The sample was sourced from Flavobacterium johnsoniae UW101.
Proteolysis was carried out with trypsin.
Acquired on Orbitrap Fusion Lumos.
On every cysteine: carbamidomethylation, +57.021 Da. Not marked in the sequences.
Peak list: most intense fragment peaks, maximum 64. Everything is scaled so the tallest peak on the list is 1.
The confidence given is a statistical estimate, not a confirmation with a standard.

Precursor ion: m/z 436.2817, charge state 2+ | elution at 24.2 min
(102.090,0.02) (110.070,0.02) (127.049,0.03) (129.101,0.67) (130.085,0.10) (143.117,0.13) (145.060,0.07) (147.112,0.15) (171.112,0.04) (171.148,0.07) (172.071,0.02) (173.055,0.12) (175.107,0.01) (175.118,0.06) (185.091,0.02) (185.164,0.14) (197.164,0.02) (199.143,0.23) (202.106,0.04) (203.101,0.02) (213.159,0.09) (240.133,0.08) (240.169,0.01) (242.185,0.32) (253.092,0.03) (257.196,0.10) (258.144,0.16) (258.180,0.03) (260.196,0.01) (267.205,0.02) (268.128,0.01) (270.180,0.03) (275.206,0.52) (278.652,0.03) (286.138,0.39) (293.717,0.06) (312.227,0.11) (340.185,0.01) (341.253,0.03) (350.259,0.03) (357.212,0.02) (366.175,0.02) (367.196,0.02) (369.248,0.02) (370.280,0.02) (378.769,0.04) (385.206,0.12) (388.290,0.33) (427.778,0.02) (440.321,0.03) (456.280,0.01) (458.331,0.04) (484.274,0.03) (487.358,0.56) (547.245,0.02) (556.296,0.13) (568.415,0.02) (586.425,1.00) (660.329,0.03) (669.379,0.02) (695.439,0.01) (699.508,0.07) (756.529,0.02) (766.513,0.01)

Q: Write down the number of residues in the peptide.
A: 8 amino acid residues.

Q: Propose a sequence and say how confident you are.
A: DGIVVIKK
Confidence: 99%
Also possible: none

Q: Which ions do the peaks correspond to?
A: y1 = 147.112, y2 = 275.206, y3 = 388.290, y4 = 487.358, y5 = 586.425, y5++ = 293.717, y6 = 699.508, y6++ = 350.259, y7 = 756.529, y7++ = 378.769, b2 = 173.055, b3 = 286.138, b4 = 385.206, b5 = 484.274, y1-H2O = 129.101, y1-NH3 = 130.085, y2-H2O = 257.196, y2-NH3 = 258.180, y3-H2O = 370.280, b3-H2O = 268.128, b4-H2O = 367.196, a2 = 145.060, a3 = 258.144, a4 = 357.212, a5 = 456.280, int GI-CO = 143.117, int GI = 171.112, int VV-CO = 171.148, int IV-CO = 185.164, int VV = 199.143, int IV = 213.159, int IK = 242.185, int GIV = 270.180, int IVV = 312.227, int VIK = 341.253, int GIVV = 369.248, int VVIK = 440.321

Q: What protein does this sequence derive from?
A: Glucose-1-phosphate adenylyltransferase (Fjoh_2743, A5FG97), residues 408 to 415.